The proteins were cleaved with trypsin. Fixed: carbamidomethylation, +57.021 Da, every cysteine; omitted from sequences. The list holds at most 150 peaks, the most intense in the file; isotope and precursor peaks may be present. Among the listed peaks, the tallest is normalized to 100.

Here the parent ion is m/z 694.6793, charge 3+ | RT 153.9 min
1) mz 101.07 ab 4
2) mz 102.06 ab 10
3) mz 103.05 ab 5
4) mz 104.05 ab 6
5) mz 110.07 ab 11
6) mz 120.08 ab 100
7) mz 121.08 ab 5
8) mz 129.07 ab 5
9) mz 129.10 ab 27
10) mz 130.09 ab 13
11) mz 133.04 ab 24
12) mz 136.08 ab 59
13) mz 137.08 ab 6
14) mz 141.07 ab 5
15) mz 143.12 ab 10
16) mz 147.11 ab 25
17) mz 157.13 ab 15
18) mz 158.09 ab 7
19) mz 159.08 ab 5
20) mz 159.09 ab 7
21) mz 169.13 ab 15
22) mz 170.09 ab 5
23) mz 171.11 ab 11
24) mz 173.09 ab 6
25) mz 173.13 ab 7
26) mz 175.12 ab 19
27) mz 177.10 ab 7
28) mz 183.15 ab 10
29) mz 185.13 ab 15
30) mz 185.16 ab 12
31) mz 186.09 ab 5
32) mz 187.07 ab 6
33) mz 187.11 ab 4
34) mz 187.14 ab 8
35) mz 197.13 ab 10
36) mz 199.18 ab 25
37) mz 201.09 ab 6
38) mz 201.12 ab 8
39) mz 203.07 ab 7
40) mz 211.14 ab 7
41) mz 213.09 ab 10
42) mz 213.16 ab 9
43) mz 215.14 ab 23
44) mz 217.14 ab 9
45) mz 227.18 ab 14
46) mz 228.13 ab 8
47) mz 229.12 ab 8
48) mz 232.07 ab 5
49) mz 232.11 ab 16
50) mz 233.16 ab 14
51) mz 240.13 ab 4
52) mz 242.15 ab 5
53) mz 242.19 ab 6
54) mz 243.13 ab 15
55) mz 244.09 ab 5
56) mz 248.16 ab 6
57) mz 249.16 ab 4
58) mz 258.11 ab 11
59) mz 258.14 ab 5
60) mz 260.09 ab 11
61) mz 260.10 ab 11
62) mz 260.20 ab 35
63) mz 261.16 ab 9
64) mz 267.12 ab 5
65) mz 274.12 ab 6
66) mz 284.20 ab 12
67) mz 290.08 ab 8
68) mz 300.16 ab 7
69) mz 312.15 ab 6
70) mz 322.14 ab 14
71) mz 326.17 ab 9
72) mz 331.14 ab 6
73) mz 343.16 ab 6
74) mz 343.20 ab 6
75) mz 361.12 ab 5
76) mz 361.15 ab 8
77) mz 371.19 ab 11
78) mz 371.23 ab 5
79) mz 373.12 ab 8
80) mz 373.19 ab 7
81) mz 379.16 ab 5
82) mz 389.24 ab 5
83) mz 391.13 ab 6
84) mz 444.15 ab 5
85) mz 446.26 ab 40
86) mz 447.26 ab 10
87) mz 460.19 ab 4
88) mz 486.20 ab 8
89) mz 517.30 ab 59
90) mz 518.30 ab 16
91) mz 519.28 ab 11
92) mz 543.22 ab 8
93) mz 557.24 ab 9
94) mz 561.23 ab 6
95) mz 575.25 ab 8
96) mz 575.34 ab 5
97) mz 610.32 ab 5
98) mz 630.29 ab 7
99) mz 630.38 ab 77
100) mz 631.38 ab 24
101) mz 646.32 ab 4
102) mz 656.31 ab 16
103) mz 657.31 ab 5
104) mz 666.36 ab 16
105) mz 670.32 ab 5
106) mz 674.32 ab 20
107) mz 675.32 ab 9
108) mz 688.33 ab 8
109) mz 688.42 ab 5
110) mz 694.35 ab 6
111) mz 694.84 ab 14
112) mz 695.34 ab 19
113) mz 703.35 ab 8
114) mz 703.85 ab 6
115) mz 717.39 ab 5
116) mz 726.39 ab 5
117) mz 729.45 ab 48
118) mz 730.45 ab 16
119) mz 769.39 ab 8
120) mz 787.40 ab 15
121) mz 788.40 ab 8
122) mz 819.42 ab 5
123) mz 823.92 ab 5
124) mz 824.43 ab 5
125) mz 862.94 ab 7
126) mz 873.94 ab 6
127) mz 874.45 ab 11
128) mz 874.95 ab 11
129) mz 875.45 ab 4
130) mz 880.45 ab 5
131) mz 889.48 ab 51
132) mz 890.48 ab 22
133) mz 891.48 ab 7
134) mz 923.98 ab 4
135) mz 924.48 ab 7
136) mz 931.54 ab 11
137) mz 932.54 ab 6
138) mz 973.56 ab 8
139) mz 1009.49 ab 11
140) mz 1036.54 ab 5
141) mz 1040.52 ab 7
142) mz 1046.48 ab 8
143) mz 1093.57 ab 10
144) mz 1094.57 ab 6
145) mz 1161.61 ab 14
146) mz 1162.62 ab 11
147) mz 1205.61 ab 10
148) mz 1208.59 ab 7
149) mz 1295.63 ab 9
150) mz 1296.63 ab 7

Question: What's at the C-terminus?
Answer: That is lysine (K).

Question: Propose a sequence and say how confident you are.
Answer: VACETLLSN(deam)GFCVIAGELK
Reliability: 98%

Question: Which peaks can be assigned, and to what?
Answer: 120.08 is immonium F, 630.38 is y6, 517.30 is y5, 889.48 is y8, 729.45 is y7, 446.26 is y4, 260.20 is y2, 129.10 is y1-18, 199.18 is internal-LL-28, 147.11 is y1, 631.38 is y6 iso1, 133.04 is immonium C(cam), 215.14 is internal-TL, 890.48 is y8 iso1, 674.32 is b6, 656.31 is b6-18, 518.30 is y5 iso1, 232.11 is internal-CV-28, 730.45 is y7 iso1, 787.40 is b7, 185.13 is internal-IA, 157.13 is internal-IA-28, 243.13 is internal-EL, 227.18 is internal-LL, 130.09 is y1-17, 284.20 is internal-VIA, 185.16 is internal-VI-28, 371.19 is internal-IAGE, 260.10 is internal-CV, 258.11 is internal-AGE, 171.11 is b2, 143.12 is a2, 1093.57 is y10, 102.06 is immonium E, 447.26 is y4 iso1, 197.13 is internal-TL-18, 675.32 is b6 iso1, 1295.63 is y12, 213.16 is internal-VI, 201.12 is internal-LS, 543.22 is b5-18, 1046.48 is b10, 788.40 is b7 iso1, 373.12 is internal-CET-18, 187.14 is internal-TL-28, 769.39 is b7-18, 290.08 is internal-CE, 891.48 is y8 iso2, 1208.59 is y11, 300.16 is internal-GEL, 173.13 is internal-LS-28, 1296.63 is y12 iso1, 373.19 is internal-CVI, 203.07 is internal-SN(deam), 391.13 is internal-CET, 561.23 is b5, 331.14 is b3, 187.07 is internal-GE, 1094.57 is y10 iso1, 242.19 is y2-18, 242.15 is internal-IAG, 657.31 is b6-18 iso1, 232.07 is internal-AC, 389.24 is y3, 121.08 is immonium F iso1, 371.23 is y3-18, 159.08 is internal-GE-28, 1036.54 is y9, 129.07 is internal-AG, 361.12 is internal-ACE, 460.19 is b4, 101.07 is internal-AG-28, 646.32 is a6

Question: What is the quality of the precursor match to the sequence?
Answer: Since the calculated m/z is 694.6797, the error works out to -0.6 ppm.